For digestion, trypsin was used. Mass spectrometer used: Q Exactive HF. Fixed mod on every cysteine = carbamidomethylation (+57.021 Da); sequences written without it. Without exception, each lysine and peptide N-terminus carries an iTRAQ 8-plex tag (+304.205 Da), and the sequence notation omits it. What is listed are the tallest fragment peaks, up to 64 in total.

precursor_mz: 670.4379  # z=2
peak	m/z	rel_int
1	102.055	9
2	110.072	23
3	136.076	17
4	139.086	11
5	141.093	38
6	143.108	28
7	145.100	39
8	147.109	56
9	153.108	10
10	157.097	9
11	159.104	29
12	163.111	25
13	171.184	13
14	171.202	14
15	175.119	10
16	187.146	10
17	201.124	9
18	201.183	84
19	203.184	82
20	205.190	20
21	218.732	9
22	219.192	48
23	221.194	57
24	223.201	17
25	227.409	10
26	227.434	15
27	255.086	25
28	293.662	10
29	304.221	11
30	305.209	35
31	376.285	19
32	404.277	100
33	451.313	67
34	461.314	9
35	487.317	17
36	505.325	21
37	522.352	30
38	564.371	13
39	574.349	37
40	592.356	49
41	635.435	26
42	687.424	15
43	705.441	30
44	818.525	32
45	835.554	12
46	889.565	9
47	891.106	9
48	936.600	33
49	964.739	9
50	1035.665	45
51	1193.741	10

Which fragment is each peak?
m/z 451.313: y1
m/z 522.352: y2
m/z 635.435: y3
m/z 835.554: y5
m/z 936.600: y6
m/z 404.277: b1
m/z 505.325: b2
m/z 592.356: b3
m/z 705.441: b4
m/z 818.525: b5
m/z 889.565: b6
m/z 487.317: b2-H2O
m/z 574.349: b3-H2O
m/z 687.424: b4-H2O
m/z 376.285: a1
m/z 305.209: tag ion

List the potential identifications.
1. VTSILAK - 99%

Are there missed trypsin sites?
None.

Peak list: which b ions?
b1, b2, b3, b4, b5 and b6.